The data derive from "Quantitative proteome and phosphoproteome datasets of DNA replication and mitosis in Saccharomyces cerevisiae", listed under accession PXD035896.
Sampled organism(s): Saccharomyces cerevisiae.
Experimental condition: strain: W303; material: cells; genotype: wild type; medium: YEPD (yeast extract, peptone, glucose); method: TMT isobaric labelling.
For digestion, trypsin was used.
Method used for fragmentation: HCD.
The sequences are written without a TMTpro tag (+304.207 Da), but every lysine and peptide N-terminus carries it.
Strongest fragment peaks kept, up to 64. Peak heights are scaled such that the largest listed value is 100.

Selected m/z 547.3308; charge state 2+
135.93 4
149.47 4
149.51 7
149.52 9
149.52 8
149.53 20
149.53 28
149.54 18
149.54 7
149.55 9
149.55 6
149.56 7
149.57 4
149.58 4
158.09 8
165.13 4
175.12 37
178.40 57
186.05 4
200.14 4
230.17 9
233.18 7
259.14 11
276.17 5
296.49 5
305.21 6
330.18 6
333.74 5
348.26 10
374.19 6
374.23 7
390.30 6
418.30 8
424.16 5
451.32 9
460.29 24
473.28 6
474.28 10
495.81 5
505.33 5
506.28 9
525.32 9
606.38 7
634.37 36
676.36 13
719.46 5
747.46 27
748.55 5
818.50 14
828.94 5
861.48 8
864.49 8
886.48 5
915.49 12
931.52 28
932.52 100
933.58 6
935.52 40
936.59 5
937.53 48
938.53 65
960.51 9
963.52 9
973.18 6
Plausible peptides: {"ISEIATR": 0.98}
Calculated monoisotopic mass: 1092.6464 Da | Precursor error: +0.6 ppm | Matched intensity: 25% | Source protein: Homoisocitrate dehydrogenase, mitochondrial (LYS12, P40495) | Position in protein: 173-179 | Species: Saccharomyces cerevisiae | Precursor neutral mass: 1092.647 Da
Labelled peaks: y(1) 175.12, b(3) 634.37, b(4) 747.46, y(4) 460.29, b(5) 818.50, y(6) 676.36, y(2)-NH3 259.14, y(1)-NH3 158.09, b(1) 418.30, a(3) 606.38, intact tag 305.21, y(3)-NH3 330.18, a(1) 390.30, b(2) 505.33, y(2) 276.17, a(4) 719.46